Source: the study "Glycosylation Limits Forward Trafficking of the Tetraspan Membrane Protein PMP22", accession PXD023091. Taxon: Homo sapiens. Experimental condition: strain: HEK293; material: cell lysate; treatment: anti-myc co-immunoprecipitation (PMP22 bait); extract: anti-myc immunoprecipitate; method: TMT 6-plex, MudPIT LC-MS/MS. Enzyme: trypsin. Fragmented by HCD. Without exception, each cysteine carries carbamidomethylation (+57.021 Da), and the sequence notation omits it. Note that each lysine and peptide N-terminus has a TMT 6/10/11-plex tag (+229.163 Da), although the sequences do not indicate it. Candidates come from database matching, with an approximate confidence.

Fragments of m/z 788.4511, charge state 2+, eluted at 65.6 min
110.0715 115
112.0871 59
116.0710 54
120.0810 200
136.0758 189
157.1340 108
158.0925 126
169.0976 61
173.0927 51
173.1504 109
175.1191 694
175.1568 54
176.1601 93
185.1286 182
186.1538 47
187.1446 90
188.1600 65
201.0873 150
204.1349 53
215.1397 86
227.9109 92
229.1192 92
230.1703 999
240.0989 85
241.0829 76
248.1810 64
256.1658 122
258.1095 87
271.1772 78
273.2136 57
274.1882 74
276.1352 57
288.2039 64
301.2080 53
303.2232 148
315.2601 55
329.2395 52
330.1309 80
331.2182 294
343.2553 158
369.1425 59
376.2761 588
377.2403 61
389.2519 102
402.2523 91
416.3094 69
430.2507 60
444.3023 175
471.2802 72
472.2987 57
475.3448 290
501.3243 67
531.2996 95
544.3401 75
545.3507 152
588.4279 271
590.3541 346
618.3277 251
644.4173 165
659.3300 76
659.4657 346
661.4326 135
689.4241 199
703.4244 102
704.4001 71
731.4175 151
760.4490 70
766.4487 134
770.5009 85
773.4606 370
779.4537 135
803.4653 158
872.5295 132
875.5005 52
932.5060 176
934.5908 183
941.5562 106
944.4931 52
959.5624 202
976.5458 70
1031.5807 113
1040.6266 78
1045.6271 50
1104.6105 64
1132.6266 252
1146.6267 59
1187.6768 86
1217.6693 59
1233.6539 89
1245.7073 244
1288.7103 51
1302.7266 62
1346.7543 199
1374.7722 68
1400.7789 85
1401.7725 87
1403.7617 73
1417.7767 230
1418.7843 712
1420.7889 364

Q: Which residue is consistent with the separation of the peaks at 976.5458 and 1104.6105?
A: Delta = 128.0647; match: glutamine (Q) (residue mass 128.0586).

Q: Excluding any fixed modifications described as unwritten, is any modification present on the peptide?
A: Modifications to report: none.

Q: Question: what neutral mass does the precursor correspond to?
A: First m/z − 1.00728, then × 2: 1574.888 Da.

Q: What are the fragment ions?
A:
ion	m/z
imm. R-17	112.0871
y1-17	158.0925
y1	175.1191
intact tag	230.1703
y2-17	271.1772
y2	288.2039
a1	315.2601
b1	343.2553
a2	444.3023
b2	472.2987
y5	501.3243
prec-18^2	779.4537
y9	875.5005
b7-18	944.4931
y10	976.5458
y11	1104.6105
b9	1146.6267
b10	1217.6693
y12	1233.6539
b11	1288.7103
b12	1401.7725

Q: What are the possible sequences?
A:
* LEQTSSSLAAALR (0.99)